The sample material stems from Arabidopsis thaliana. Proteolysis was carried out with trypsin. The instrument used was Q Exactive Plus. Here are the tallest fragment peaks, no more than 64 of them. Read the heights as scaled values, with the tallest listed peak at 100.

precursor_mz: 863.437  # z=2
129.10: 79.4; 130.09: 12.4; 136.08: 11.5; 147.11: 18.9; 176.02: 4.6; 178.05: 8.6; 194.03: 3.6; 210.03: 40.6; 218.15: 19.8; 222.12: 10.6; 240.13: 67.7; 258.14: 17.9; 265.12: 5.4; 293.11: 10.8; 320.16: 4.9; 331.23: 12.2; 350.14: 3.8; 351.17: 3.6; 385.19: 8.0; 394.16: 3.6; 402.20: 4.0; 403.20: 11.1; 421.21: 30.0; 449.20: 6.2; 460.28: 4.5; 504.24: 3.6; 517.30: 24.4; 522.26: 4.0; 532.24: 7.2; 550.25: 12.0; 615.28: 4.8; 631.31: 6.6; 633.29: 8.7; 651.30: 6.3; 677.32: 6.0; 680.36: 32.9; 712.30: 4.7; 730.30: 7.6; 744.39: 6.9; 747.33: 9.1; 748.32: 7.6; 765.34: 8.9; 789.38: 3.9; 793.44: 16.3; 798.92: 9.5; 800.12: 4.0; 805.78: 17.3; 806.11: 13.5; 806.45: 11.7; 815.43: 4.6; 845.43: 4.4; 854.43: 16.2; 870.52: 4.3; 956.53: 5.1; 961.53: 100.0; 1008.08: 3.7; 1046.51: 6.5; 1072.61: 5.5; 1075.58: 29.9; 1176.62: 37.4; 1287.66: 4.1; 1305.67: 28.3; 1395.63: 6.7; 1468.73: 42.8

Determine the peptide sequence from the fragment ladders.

The precursor ion at m/z 863.437 carries charge 2+, so its neutral mass is 1724.859 Da.

y series, reading in from the C-terminus, initial value water plus a proton (19.018):
y1 147.11: +128.09 = K
y2 218.15: +71.04 = A
y3 331.23: +113.08 = L/I
y4 460.28: +129.05 = E
y5 517.30: +57.02 = G
y6 680.36: +163.06 = Y
y7 793.44: +113.08 = L/I
y9 961.53: +168.09 = possibly A + P
y10 1075.58: +114.05 = N
y11 1176.62: +101.04 = T
y12 1305.67: +129.05 = E
y13 1468.73: +163.06 = Y
Last y ion to MH+: 257.14 = possibly E + K, or R + T

b ions in order from the N-terminus, measured from a proton (1.007):
b2 258.14: +257.13 = possibly A + W, or E + K, or R + T
b3 421.21: +163.07 = Y
b4 550.25: +129.04 = E
b5 651.30: +101.05 = T
b6 765.34: +114.04 = N
b? 1046.51: +281.17 = an unread stretch
b? 1395.63: +349.12 = an unread stretch
Step from the last b ion to MH+ less water: 312.23 = an unread stretch

Combined: [257.13 Da]YETN[168.09 Da]LYGELAK. These steps give only the mass of each gap. I and L are not distinguished.

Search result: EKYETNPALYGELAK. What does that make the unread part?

Gap 257.13 -> EK (257.138)
Gap 168.09 -> PA (168.090)
Calculated mass 1724.862 Da; observed 1724.859 Da.

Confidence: secure
Peak annotations:
m/z 129.10: y(1)-H2O
m/z 130.09: y(1)-NH3
m/z 136.08: Y immonium
m/z 147.11: y(1)
m/z 218.15: y(2)
m/z 240.13: b(2)-H2O
m/z 258.14: b(2)
m/z 265.12: int(YE-CO)
m/z 293.11: int(YE)
m/z 331.23: y(3)
m/z 350.14: int(YGE)
m/z 403.20: b(3)-H2O
m/z 421.21: b(3)
m/z 460.28: y(4)
m/z 517.30: y(5)
m/z 522.26: a(4)
m/z 532.24: b(4)-H2O
m/z 550.25: b(4)
m/z 631.31: int(PALYGE)
m/z 633.29: b(5)-H2O
m/z 651.30: b(5)
m/z 680.36: y(6)
m/z 747.33: b(6)-H2O
m/z 765.34: b(6)
m/z 793.44: y(7)
m/z 798.92: y(14)²⁺
m/z 854.43: p-H2O²⁺
m/z 961.53: y(9)
m/z 1046.51: b(9)
m/z 1075.58: y(10)
m/z 1176.62: y(11)
m/z 1287.66: y(12)-H2O
m/z 1305.67: y(12)
m/z 1395.63: b(12)
m/z 1468.73: y(13)